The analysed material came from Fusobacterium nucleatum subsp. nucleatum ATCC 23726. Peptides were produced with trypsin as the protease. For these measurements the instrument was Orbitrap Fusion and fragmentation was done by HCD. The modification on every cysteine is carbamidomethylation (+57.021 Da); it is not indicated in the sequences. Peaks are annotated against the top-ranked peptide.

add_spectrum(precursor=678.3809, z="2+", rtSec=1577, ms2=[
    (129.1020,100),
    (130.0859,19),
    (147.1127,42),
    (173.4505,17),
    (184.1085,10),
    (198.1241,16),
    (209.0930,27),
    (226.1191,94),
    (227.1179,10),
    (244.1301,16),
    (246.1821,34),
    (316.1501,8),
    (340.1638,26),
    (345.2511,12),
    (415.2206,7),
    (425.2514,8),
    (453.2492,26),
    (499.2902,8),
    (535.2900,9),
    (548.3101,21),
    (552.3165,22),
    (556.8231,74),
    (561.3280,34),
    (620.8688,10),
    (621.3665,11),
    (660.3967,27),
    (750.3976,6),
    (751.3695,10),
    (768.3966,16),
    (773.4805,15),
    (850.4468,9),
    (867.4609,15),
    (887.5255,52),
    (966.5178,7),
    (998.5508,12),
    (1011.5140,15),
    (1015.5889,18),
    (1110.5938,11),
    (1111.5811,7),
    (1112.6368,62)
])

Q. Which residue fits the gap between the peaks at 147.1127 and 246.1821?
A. The gap comes to 99.0694. The residue that fits is valine (V), residue mass 99.0684.

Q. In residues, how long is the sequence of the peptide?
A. A total of 12 residues.

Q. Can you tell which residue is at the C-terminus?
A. Lysine, symbol K.

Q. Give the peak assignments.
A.
129.1020: y1-H2O
130.0859: y1-NH3
147.1127: y1
226.1191: b2-H2O
244.1301: b2
246.1821: y2
316.1501: internal VSE
340.1638: internal PQN
345.2511: y3
415.2206: internal VSEV
453.2492: internal PQNL
499.2902: y9-H2O++
548.3101: y10-NH3++
552.3165: internal PQNLV
556.8231: y10++
561.3280: y5
620.8688: y11++
621.3665: y11++ iso1
660.3967: y6
773.4805: y7
887.5255: y8
998.5508: y9-NH3
1011.5140: b9
1015.5889: y9
1110.5938: b10
1112.6368: y10

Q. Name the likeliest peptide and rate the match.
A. DKPQNLVSEVVK, very strong, 99%

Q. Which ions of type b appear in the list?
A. b2, b9 and b10.

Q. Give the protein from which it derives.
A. Putative phage tail component domain protein (HMPREF0397_1336, D5RDQ1), residues 109 to 120.

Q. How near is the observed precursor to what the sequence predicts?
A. We calculate m/z 678.3801, so the error is +1.2 ppm.

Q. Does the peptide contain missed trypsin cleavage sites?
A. No site was missed.